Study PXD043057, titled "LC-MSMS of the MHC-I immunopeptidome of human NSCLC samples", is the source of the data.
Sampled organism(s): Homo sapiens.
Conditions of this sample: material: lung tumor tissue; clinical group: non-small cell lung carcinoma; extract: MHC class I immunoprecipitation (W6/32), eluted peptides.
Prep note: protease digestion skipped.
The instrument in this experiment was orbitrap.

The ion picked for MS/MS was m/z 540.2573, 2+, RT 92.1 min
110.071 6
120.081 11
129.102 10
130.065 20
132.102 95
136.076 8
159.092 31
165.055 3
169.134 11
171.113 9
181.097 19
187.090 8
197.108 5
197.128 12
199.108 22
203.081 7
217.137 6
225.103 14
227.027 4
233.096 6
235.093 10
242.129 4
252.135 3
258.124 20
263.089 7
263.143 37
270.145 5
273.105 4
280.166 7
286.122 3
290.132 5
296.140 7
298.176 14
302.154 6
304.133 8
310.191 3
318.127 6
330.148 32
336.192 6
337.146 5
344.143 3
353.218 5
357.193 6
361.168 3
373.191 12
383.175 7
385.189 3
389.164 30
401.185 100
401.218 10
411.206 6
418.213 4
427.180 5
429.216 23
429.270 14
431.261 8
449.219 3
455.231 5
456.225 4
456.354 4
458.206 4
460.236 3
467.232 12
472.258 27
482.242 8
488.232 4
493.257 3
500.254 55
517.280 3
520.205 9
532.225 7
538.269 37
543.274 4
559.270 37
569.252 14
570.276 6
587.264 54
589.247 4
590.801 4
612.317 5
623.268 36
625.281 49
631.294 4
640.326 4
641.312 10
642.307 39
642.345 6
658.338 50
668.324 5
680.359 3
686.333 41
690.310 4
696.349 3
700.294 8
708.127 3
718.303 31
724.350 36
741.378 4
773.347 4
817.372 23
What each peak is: 132.102 -> y1 +L, 263.143 -> y2 +M, 197.128 -> b2 +VP, 298.176 -> b3 +T, 429.216 -> b4 +M, 500.254 -> b5 +A, 686.333 -> b6 +W, 817.372 -> b7 +M, 280.166 -> b3-H2O, 411.206 -> b4-H2O, 482.242 -> b5-H2O, 668.324 -> b6-H2O, 169.134 -> a2, 472.258 -> a5, 658.338 -> a6, 286.122 -> int TMA-H2O, 304.133 -> int TMA, 330.148 -> int PTM, 389.164 -> int MAW, 401.185 -> int PTMA, 520.205 -> int MAWM, 587.264 -> int PTMAW, 718.303 -> int PTMAWM, 159.092 -> imm. W
Rank 1: VPTMAWMML
Estimated confidence: confident, 99%
Alternatives: -
Chemical formula: C49H78N10O11S3
Matched intensity: 50%
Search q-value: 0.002
Source protein: Immunoglobulin lambda variable 8-61 (IGLV8-61, A0A075B6I0)
Protein positions: 3-11
Taxon: Homo sapiens